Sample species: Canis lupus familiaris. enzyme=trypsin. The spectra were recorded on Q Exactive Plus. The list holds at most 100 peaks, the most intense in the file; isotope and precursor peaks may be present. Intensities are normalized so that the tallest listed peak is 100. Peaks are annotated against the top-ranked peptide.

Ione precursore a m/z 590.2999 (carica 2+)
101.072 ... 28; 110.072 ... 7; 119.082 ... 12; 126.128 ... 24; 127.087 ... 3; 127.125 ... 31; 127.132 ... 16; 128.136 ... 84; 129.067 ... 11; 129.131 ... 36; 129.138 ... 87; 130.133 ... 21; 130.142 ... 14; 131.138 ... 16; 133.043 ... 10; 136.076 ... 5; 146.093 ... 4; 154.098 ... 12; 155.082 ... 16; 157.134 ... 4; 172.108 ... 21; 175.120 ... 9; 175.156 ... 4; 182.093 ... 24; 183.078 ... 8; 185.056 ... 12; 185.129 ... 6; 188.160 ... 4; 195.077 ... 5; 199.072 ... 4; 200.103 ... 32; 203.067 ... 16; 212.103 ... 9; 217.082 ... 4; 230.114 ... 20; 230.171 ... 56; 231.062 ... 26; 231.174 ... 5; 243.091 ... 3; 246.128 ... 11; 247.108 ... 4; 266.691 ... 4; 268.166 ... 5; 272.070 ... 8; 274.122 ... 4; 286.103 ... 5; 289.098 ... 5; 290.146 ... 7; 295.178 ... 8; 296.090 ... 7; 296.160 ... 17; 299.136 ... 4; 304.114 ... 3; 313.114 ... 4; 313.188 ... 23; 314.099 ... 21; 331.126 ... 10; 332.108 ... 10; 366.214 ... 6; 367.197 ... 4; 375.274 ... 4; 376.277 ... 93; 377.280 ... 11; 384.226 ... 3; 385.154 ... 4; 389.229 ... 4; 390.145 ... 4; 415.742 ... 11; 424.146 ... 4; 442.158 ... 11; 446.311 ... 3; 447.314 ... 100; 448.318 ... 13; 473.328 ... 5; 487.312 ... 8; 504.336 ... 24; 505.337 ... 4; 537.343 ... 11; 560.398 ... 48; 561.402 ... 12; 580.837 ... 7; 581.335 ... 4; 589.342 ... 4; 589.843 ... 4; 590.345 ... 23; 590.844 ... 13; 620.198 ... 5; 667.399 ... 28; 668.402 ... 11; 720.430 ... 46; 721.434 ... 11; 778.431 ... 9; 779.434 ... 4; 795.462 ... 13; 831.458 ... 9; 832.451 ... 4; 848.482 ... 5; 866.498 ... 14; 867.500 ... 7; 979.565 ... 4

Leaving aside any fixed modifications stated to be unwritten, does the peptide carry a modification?
Yes. To report: carbamidomethylation on C5 and a TMT 6/10/11-plex tag on K8.

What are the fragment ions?
447.314 y2, 376.277 y1, 129.138 tag reporter, 128.136 tag reporter, 230.171 whole tag, 560.398 y3, 720.430 y4, 129.131 tag reporter, 127.125 tag reporter, 101.072 Q immonium, 231.062 b2, 126.128 tag reporter, 130.133 tag reporter, 314.099 b3-H2O, 203.067 a2, 131.138 tag reporter, 127.132 tag reporter, 130.142 tag reporter, 448.318 y2 iso1, 561.402 y3 iso1, 377.280 y1 iso1, 721.434 y4 iso1, 442.158 b4-H2O, 133.043 C(cam) immonium, 332.108 b3, 831.458 y5-NH3, 620.198 b5, 848.482 y5, 231.174 whole tag iso1, 390.145 int. TQC(cam), 304.114 a3

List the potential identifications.
DDTQC(cam)LAK(tmt), probability 99%